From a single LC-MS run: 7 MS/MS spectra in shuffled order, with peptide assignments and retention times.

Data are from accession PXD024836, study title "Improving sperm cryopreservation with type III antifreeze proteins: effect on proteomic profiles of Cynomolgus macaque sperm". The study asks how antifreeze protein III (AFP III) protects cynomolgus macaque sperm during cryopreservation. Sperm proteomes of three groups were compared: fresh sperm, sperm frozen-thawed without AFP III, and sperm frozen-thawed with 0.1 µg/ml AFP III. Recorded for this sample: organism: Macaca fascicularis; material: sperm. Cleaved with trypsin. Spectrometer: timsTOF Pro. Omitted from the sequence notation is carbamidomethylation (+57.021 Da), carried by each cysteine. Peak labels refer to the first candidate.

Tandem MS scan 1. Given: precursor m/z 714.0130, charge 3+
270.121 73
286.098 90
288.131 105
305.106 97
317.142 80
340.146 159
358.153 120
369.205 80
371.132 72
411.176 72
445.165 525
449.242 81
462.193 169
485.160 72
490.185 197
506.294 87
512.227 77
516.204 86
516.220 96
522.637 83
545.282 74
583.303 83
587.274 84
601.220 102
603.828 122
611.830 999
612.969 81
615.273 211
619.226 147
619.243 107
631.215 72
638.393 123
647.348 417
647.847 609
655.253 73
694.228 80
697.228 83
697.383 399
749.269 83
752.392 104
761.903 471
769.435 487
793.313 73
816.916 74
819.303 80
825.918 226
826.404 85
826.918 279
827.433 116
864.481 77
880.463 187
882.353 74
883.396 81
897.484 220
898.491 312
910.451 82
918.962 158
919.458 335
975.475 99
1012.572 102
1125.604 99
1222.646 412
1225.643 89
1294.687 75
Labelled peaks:
mz,ion
638.393,y5
769.435,y6
897.484,y7
449.242,y7²⁺
1125.604,y9
1222.646,y10
611.830,y10²⁺
647.348,y11²⁺
825.918,y14²⁺
918.962,y15²⁺
490.185,b4
619.243,b5
880.463,y7-NH3
752.392,y13-H2O²⁺
816.916,y14-H2O²⁺
910.451,y15-NH3²⁺
286.098,b3-H2O
601.220,b5-H2O
462.193,a4
445.165,EWE internal
647.847,y11²⁺ 13C
919.458,y15²⁺ 13C
Match: SSEWEEVAPDIQMQLLHK
Confidence: almost certain
Lower-ranked matches: nothing close
Eluted at 58.0 min

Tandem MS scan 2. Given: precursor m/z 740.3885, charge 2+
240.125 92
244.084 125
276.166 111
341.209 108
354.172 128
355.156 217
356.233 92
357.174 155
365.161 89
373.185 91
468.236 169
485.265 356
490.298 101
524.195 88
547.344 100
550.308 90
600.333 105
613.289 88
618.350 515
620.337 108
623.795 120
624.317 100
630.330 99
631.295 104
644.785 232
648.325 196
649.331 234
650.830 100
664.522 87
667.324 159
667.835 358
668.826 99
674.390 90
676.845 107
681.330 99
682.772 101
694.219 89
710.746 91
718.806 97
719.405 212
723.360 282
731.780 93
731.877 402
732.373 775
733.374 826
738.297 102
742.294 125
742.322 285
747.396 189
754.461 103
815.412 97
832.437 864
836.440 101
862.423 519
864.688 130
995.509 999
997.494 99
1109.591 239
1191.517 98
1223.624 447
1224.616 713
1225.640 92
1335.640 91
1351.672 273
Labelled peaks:
mz,ion
276.166,y2
490.298,y4
618.350,y5
733.374,y6
832.437,y7
995.509,y8
1223.624,y10
1351.672,y11
485.265,b4
648.325,b5
747.396,b6
862.423,b7
600.333,y5-H2O
815.412,y7-NH3
667.324,y11-H2O²⁺
667.835,y11-NH3²⁺
354.172,b3-H2O
355.156,b3-NH3
468.236,b4-NH3
630.330,b5-H2O
631.295,b5-NH3
620.337,a5
719.405,a6
731.877,prec-NH3²⁺
357.174,QDL internal
Match: KQDLYVDQLTTR
Confidence: almost certain
Lower-ranked matches: nothing close
Eluted at 22.1 min

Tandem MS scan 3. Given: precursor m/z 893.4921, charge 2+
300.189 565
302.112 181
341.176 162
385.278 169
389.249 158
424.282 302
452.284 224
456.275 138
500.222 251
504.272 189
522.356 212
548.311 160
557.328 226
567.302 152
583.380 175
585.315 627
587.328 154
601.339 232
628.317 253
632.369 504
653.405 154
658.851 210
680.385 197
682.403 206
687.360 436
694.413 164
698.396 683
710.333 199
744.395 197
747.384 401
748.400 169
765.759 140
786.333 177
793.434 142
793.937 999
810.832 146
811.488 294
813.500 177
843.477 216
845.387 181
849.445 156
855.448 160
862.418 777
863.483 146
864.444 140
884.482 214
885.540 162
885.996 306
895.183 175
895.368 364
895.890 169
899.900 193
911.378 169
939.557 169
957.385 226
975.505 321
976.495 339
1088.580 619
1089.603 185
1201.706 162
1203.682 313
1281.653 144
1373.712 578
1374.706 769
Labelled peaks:
mz,ion
389.249,y3
504.272,y4
632.369,y5
747.384,y6
862.418,y7
975.505,y8
1088.580,y9
601.339,y10²⁺
658.851,y11²⁺
1373.712,y12
687.360,y12²⁺
793.434,y14²⁺
300.189,b3
585.315,b6
698.396,b7
811.488,b8
845.387,y7-NH3
452.284,b5-H2O
567.302,b6-H2O
680.385,b7-H2O
557.328,a6
884.482,prec-H2O²⁺
1374.706,y12 13C
Match: TVVLGDLLIDDKDTIR
Confidence: almost certain
Lower-ranked matches: nothing close
Eluted at 56.3 min

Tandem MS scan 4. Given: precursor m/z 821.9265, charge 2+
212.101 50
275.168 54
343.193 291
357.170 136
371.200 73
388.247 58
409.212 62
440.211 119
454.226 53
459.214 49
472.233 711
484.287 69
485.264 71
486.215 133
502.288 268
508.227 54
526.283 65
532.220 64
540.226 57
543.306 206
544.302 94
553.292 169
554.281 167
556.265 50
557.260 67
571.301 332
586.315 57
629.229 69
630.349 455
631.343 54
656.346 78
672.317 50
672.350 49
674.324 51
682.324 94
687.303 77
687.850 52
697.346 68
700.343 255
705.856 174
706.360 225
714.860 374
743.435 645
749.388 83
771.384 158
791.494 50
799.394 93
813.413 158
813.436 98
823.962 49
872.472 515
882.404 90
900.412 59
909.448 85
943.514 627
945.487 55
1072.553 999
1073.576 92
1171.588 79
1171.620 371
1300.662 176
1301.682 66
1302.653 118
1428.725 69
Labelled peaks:
mz,ion
275.168,y2
388.247,y3
502.288,y4
630.349,y5
743.435,y6
872.472,y7
943.514,y8
1072.553,y9
1171.620,y10
586.315,y10²⁺
1300.662,y11
1428.725,y12
714.860,y12²⁺
343.193,b3
472.233,b4
571.301,b5
700.343,b6
771.384,b7
900.412,b8
485.264,y4-NH3
705.856,y12-H2O²⁺
454.226,b4-H2O
553.292,b5-H2O
554.281,b5-NH3
682.324,b6-H2O
882.404,b8-H2O
543.306,a5
672.350,a6
813.413,prec-NH3²⁺
357.170,QEV internal
486.215,QEVE internal
706.360,y12-H2O²⁺ 13C
Match: TLQEVEAELQNLQK
Confidence: almost certain
Lower-ranked matches: nothing close
Eluted at 54.4 min

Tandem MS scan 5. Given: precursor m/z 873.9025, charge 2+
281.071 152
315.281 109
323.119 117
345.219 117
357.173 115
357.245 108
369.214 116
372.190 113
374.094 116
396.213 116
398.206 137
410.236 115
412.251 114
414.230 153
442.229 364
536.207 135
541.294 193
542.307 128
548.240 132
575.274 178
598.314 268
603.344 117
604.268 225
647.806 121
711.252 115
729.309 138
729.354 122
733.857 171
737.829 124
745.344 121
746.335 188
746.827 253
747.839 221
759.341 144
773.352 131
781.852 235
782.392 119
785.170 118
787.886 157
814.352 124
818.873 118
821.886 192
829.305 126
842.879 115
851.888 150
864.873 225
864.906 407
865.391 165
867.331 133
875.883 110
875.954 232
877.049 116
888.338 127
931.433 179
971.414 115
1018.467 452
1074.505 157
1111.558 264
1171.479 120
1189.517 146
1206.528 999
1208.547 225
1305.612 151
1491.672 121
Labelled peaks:
mz,ion
345.219,y3
575.274,y5
931.433,y8
1018.467,y9
1206.528,y11
1305.612,y12
1491.672,y14
746.335,y14²⁺
781.852,y15²⁺
442.229,b5
541.294,b6
598.314,b7
729.354,b8
1189.517,y11-NH3
737.829,y14-NH3²⁺
773.352,y15-NH3²⁺
414.230,a5
864.906,prec-H2O²⁺
865.391,prec-NH3²⁺
357.173,NEL internal
Match: ALAGEVGMSNELDDVAR
Confidence: highly likely
Lower-ranked matches: nothing close
Eluted at 41.7 min

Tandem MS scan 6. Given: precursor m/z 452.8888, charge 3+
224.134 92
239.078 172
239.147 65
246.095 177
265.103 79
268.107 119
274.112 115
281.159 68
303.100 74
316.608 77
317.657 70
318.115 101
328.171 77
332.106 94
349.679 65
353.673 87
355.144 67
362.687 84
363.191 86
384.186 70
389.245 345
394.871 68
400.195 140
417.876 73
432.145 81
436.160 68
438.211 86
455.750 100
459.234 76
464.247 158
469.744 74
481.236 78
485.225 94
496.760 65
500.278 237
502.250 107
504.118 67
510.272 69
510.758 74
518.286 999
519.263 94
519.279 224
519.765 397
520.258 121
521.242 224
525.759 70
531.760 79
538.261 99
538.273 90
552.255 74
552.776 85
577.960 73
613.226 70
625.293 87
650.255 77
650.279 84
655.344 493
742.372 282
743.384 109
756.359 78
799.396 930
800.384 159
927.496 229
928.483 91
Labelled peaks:
mz,ion
389.245,y3
518.286,y4
655.344,y5
328.171,y5²⁺
742.372,y6
799.396,y7
927.496,y8
464.247,y8²⁺
500.278,y4-H2O
362.687,y6-H2O²⁺
519.765,y9-NH3²⁺
274.112,a2
481.236,HELT internal
Match: DWQKGSHELTR
Confidence: almost certain
Lower-ranked matches: nothing close
Eluted at 12.0 min

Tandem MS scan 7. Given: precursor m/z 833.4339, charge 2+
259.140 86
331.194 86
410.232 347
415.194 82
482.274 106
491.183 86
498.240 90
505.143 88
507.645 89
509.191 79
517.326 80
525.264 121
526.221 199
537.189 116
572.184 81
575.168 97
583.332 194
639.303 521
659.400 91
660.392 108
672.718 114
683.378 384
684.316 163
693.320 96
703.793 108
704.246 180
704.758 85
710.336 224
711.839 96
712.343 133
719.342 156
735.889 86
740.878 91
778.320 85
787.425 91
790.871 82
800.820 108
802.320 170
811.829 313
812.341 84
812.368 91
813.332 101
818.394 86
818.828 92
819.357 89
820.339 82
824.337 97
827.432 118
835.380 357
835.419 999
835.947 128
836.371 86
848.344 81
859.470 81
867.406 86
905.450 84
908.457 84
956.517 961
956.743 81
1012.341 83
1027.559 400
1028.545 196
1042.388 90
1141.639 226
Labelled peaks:
mz,ion
482.274,y4
583.332,y5
859.470,y7
956.517,y8
1027.559,y9
683.378,y12²⁺
526.221,b5
639.303,b6
710.336,b7
509.191,b5-NH3
693.320,b7-NH3
Match: ANDPQIAPYLTHGIR
Confidence: almost certain
Lower-ranked matches: nothing close
Eluted at 33.8 min